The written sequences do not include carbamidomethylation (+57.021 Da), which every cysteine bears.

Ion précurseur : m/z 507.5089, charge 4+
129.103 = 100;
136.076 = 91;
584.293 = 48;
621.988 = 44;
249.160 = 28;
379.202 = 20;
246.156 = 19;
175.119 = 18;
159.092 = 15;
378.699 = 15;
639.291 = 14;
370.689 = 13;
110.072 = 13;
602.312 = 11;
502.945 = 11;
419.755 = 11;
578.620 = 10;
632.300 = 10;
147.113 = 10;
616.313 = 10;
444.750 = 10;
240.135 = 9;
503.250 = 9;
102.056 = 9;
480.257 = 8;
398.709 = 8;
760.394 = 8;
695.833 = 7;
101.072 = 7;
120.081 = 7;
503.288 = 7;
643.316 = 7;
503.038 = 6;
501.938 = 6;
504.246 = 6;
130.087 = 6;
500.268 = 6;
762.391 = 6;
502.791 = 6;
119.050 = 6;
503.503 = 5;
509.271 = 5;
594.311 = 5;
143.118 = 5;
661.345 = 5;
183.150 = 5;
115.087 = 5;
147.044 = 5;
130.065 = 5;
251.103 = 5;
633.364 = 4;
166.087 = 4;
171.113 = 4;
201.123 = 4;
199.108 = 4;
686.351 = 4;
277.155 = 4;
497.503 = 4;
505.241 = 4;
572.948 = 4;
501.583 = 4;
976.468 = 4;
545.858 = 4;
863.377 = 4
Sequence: YLNRNYWEKKQEEAR
ID confidence: 0.99
Next best: n/a
Molecular formula: C90H135N27O27 | Calculated monoisotopic mass: 2026.0021 Da | Precursor error: +2.2 ppm | Protein match: Hepatocyte growth factor-regulated tyrosine kinase substrate (HGS, O14964) | Protein positions: 329-343 | Species: Homo sapiens | Neutral mass: 2026.006 Da | Residues the ladder does not order: N3-N5
Labelled peaks: 101.07 (imm. Q) | 102.06 (imm. E) | 136.08 (imm. Y) | 159.09 (imm. W) | 175.12 (y1) | 246.16 (y2) | 249.16 (a2) | 277.16 (b2) | 444.75 (y7^2) | 500.27 (y8-H2O^2) | 503.25 (precursor-NH3^4) | 503.50 (precursor-NH3^4 iso1) | 504.25 (y4) | 509.27 (y8^2) | 584.29 (y13^3) | 602.31 (y9^2) | 621.99 (y14^3) | 632.30 (y5) | 661.35 (b5) | 760.39 (y6) | 762.39 (b11^2)

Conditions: The sample was taken from Homo sapiens. The sample: strain: K562; material: cytoplasmic fraction; extract: total protein; method: nanoLC-MS/MS Q Exactive Plus, data-dependent; fraction: unfractionated. Protease for the digest: trypsin. Spectra were acquired by HCD fragmentation.